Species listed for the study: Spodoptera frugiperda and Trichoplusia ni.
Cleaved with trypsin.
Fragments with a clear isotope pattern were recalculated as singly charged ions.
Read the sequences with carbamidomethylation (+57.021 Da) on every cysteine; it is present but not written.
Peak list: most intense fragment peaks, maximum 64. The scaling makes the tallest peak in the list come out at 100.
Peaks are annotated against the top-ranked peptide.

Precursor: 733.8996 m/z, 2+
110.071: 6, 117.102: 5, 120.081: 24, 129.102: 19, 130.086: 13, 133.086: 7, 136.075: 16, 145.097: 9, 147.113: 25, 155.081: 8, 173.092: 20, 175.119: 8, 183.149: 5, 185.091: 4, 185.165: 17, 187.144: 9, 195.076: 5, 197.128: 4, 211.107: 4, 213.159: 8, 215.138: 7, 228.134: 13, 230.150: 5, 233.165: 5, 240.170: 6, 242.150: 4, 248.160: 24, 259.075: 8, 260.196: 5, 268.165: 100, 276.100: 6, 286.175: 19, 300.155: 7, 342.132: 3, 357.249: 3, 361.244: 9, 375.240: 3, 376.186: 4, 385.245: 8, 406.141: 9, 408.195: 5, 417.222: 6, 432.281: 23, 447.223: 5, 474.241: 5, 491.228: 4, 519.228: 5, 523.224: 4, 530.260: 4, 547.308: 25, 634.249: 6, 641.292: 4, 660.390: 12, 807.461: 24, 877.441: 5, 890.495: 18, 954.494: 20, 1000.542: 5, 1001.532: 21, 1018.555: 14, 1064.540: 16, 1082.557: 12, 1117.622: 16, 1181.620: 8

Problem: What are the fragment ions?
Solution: 120.08: imm. F; 129.10: y1-H2O; 130.09: y1-NH3; 145.10: a2; 147.11: y1; 155.08: b2-H2O; 173.09: b2; 185.17: internal-IV-CO; 187.14: internal-TI-CO; 197.13: internal-TI-H2O; 213.16: internal-IV; 215.14: internal-TI; 228.13: internal-VQ; 230.15: y2-H2O; 248.16: y2; 268.17: b3-H2O; 276.10: internal-QM(ox); 286.18: b3; 300.16: internal-IDA; 357.25: a4; 361.24: y3; 376.19: internal-FID; 385.25: b4; 408.20: internal-M(ox)FI; 432.28: y4; 447.22: internal-FIDA; 523.22: internal-M(ox)FID; 547.31: y5; 660.39: y6; 807.46: y7; 890.50: y8-CH4SO; 954.49: y8; 1018.56: y9-CH4SO; 1064.54: y9-H2O; 1082.56: y9; 1117.62: y10-CH4SO; 1181.62: y10

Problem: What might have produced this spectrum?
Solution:
- ATIVQM(ox)FIDALTK, 99%